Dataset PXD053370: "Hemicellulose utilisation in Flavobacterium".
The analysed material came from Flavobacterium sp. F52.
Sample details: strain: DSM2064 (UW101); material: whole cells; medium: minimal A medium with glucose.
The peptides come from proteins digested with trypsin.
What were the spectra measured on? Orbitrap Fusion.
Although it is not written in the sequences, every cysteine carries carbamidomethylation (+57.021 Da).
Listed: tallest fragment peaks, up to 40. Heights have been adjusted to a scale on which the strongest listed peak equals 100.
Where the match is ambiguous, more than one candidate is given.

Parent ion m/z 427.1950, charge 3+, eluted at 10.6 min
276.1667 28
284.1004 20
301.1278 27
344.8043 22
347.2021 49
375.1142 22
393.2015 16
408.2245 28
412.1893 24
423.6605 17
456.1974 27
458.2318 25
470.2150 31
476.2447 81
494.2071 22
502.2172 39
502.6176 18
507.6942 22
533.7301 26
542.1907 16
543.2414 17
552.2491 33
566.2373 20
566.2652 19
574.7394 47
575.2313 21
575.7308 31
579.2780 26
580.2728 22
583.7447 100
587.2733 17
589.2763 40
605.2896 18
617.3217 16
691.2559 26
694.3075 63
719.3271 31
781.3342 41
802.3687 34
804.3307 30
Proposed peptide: IYHM(+15.99)NEEATR (prob. 99%)
Modified residues: oxidation on M4
Error: -2.4 ppm
Cleavages seen: 7 of 9
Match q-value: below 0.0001
Observed mass: 1278.563 Da
Fragment matches:
- y2, 276.1667
- int. YH, 301.1278
- y3, 347.2021
- y4-H2O, 458.2318
- y8-CH4SO^2, 470.2150
- y4, 476.2447
- y8^2, 502.2172
- b4-H2O, 543.2414
- y9-H2O^2, 574.7394
- y9-NH3^2, 575.2313
- y9^2, 583.7447
- y5-H2O, 587.2733
- y5, 605.2896
- y6, 719.3271
- y7-CH4SO, 802.3687
- b6, 804.3307